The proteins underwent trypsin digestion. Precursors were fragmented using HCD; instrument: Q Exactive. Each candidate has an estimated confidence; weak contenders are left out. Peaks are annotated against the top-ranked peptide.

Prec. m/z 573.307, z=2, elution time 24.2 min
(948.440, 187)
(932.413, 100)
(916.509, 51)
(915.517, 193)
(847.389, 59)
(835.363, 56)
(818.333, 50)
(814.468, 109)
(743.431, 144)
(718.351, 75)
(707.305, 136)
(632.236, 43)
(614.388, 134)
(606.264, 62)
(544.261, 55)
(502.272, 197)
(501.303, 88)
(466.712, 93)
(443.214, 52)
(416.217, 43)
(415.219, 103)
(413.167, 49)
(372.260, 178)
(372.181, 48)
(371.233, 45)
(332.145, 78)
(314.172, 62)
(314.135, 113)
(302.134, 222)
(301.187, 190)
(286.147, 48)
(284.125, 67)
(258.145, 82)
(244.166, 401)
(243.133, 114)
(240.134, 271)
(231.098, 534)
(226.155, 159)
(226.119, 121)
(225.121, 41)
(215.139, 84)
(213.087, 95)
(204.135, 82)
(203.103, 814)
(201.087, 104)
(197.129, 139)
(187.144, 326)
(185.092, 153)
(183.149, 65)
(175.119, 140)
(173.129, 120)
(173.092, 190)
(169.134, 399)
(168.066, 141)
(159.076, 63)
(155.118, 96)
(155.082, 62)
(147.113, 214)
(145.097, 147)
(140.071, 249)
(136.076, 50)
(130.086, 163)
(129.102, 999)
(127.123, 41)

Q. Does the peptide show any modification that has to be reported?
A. No, nothing to report.

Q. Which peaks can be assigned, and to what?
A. 147.113: y1 +K; 244.166: y2 +P; 372.260: y3 +K; 501.303: y4 +E; 614.388: y5 +L; 743.431: y6 +E; 814.468: y7 +A; 915.517: y8 +T; 231.098: b2 +TE; 332.145: b3 +T; 129.102: y1-18; 130.086: y1-17; 226.155: y2-18; 213.087: b2-18; 314.135: b3-18; 443.214: b8-17^2; 203.103: a2; 284.125: int ETA-18; 302.134: int ETA; 314.172: int AEL; 415.219: int TAEL

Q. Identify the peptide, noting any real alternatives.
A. TETAELEKPK
Posterior probability: 99%

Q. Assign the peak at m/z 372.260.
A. That's y3 at m/z 372.260, in other words the last 3 residues (KPK), charge 1+.

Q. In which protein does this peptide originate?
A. Uncharacterized protein (TDE_2240, Q73KH8), residues 43 to 52 (other genes whose proteins hold it: 1).